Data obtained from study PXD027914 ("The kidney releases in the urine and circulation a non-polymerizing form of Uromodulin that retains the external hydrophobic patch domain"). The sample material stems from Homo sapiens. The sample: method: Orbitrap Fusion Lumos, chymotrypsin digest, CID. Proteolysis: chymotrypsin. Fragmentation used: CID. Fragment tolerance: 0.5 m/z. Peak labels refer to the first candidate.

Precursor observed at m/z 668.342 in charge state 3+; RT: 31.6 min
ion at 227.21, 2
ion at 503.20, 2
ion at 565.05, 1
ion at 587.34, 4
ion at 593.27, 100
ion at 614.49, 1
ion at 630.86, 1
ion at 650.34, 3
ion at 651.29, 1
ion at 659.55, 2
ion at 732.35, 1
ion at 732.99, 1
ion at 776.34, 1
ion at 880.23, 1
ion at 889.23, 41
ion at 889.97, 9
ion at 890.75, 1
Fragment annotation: y16++ = 889.23; y16+++ = 593.27; b2 +IL = 227.21
Peptide call: ILPSEGKM[+15.9949]QQVENGLSEK
Reliability: toss-up, 60%